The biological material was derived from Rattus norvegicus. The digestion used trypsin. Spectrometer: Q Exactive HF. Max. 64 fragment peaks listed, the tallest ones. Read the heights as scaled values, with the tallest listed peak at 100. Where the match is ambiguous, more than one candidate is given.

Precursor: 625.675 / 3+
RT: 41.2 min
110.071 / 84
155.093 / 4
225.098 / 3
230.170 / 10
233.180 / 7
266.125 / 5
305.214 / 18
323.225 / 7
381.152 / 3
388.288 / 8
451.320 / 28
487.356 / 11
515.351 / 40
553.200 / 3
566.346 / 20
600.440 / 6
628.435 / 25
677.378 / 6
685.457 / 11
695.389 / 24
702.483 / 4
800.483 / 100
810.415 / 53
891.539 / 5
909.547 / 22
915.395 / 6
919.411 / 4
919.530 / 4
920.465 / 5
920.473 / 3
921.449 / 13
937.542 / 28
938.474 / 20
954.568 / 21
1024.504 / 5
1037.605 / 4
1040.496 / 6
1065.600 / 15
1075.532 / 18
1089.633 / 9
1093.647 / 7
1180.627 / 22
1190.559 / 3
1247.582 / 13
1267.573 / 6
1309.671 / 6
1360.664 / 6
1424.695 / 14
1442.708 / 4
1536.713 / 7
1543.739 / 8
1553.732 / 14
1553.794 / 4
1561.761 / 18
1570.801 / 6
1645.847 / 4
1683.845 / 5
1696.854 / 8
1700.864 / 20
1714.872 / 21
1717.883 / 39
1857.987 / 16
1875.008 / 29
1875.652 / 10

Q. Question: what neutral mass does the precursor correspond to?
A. (m/z − 1.00728) × 3 = 1874.003 Da.

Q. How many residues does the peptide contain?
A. It contains 11 residues.

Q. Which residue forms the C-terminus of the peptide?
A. Lysine (K)

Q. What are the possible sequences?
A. [TMTpro]-PLIGDHQDEDK[TMTpro] (99%)

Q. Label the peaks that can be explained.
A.
* 451.320 = y1
* 566.346 = y2
* 695.389 = y3
* 810.415 = y4
* 938.474 = y5
* 1075.532 = y6
* 1190.559 = y7
* 1247.582 = y8
* 1360.664 = y9
* 515.351 = b2
* 628.435 = b3
* 685.457 = b4
* 800.483 = b5
* 937.542 = b6
* 1065.600 = b7
* 1180.627 = b8
* 1309.671 = b9
* 1424.695 = b10
* 677.378 = y3-H2O
* 920.465 = y5-H2O
* 921.449 = y5-NH3
* 919.530 = b6-H2O
* 487.356 = a2
* 600.440 = a3
* 909.547 = a6
* 1037.605 = a7
* 1875.008 = precursor
* 266.125 = internal HQ
* 381.152 = internal DHQ
* 110.071 = imm H
* 305.214 = intact tag

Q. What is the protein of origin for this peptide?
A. Synapsin-1 (Syn1, P09951), residues 393 to 403.